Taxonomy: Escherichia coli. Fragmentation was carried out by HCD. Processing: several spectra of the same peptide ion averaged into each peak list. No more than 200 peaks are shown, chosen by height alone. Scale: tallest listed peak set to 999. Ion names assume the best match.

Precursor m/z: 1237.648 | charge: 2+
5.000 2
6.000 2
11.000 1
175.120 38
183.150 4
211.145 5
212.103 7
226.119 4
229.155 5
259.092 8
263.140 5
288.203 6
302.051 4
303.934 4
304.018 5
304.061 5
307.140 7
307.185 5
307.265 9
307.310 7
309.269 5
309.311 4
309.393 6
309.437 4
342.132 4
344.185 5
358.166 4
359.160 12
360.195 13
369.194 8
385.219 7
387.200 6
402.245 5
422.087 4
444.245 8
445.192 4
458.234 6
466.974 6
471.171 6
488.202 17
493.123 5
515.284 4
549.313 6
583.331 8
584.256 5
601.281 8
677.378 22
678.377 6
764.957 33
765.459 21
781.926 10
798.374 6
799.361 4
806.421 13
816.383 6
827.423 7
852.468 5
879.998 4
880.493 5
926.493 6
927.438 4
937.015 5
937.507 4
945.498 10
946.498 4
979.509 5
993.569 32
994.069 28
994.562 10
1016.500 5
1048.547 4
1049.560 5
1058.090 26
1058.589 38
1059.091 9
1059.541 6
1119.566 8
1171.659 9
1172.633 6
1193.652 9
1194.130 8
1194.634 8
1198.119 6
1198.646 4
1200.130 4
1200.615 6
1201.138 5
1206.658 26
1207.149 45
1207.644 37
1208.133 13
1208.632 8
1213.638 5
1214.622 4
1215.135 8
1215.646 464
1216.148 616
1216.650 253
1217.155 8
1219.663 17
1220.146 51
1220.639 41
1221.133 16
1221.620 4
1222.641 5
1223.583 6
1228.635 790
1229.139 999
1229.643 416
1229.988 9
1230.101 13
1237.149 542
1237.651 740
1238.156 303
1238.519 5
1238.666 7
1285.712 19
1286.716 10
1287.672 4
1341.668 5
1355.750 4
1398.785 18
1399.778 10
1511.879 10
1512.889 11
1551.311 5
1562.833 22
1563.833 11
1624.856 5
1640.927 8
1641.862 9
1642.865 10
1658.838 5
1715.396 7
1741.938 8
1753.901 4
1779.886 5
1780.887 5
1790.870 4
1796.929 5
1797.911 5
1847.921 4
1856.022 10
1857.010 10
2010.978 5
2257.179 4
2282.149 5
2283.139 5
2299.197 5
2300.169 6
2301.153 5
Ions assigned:
m/z 1237.651: precursor 2+
m/z 1238.156: precursor 2+ iso1
m/z 175.120: y1
m/z 1058.589: y8-NH3
m/z 764.957: y12 2+
m/z 993.569: y16 2+
m/z 994.069: y16 2+ iso1
m/z 1058.090: y17 2+
m/z 677.378: y5
m/z 765.459: y12 2+ iso1
m/z 1285.712: y10-NH3
m/z 1398.785: y11-NH3
m/z 806.421: y6
m/z 1512.889: y12-NH3 iso1
m/z 945.498: y7-NH3
m/z 1856.022: y15-NH3
m/z 994.562: y16 2+ iso2
m/z 1857.010: y15-NH3 iso1
m/z 1286.716: y10-NH3 iso1
m/z 1511.879: y12-NH3
m/z 1399.778: y11-NH3 iso1
m/z 1171.659: y9-NH3
m/z 1640.927: y13-NH3
m/z 1194.634: y19 2+ iso1
m/z 1194.130: y19 2+
m/z 1238.666: precursor 2+ iso2
m/z 385.219: y3-NH3
m/z 678.377: y5 iso1
m/z 471.171: b4-H2O
m/z 549.313: y4
m/z 288.203: y2
m/z 458.234: ELNT internal
m/z 402.245: y3
m/z 584.256: b5-H2O
m/z 880.493: y14 2+ iso1
m/z 344.185: TEL internal
m/z 342.132: b3-H2O
m/z 879.998: y14 2+
m/z 946.498: y7-NH3 iso1
Peptide call: SVE(co2)ELNTELLNLLREQFNLR
Reliability: favoured, 80%
Lower-ranked matches: SVEE(co2)LNTELLNLLREQFNLR - outside chance, 10%
Protein match: Large ribosomal subunit protein uL29 (rpmC, P0A7M6); Residues: 10-29